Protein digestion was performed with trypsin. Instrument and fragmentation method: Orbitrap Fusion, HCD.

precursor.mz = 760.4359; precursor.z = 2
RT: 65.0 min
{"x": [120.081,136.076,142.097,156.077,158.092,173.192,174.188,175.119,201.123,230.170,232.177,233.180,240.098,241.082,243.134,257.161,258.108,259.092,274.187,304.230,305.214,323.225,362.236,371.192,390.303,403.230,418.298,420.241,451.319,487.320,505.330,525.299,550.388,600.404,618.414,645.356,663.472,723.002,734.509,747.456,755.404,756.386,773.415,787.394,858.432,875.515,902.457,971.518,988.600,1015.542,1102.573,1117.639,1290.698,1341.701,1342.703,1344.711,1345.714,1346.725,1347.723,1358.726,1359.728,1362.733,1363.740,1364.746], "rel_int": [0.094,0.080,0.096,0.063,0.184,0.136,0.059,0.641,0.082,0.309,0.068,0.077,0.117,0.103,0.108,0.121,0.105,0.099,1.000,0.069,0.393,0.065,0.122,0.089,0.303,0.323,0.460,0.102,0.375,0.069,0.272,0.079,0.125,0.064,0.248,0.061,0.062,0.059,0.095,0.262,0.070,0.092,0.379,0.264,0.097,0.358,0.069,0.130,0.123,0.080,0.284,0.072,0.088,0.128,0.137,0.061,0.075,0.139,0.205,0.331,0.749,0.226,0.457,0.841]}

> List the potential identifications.
- [TMTpro]-LSLEQLEEVR	99%

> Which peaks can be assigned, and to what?
158.092 y1-NH3+; 175.119 y1+; 201.123 int SL; 240.098 int EQ-H2O; 241.082 int EE-H2O; 243.134 int LE; 257.161 y2-NH3+; 258.108 int EQ; 259.092 int EE; 274.187 y2+; 305.214 cleaved tag; 371.192 int LEQ; 390.303 a1+; 403.230 y3+; 418.298 b1+; 487.320 b2-H2O+; 505.330 b2+; 600.404 b3-H2O+; 618.414 b3+; 645.356 y5+; 747.456 b4+; 755.404 y6-H2O+; 756.386 y6-NH3+; 773.415 y6+; 875.515 b5+; 902.457 y7+; 988.600 b6+; 1015.542 y8+; 1102.573 y9+; 1117.639 b7+

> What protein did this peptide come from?
Phosphorylase b kinase gamma catalytic chain, liver/testis isoform (Phkg2, P31325), residues 62 to 71.